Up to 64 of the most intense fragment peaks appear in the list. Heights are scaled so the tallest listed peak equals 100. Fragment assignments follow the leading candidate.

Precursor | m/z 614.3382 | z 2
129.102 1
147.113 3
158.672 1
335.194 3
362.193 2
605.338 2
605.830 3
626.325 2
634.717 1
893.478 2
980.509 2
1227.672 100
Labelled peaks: 147.113 (y1 +K) | 335.194 (y3 +ST) | 626.325 (b6) | 362.193 (b7^2 +P) | 893.478 (b9 +VA) | 980.509 (b10 +S) | 129.102 (y1-H2O) | 605.338 (parent-H2O^2) | 605.830 (parent-NH3^2) | 1227.672 (parent)
Putative peptide: RTEPAAPVASTK - highly likely
PTMs: none | Precursor error: -0.0 ppm | Share of listed intensity explained: 98% | Bonds covered: 5 of 11 | Order taken from the database: R1-A6, V8-A9

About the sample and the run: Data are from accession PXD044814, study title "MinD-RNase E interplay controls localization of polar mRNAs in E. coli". Sample: Escherichia coli. Recorded for this sample: strain: chi1488 (minicell-producing); material: minicells (cell poles); extract: anti-GFP pull-down of MS2-GFP-bound RNA, on-bead tryptic digest. For digestion, trypsin was used. Which instrument? Q Exactive Plus. Note that fragments of known charge are reported as if singly charged.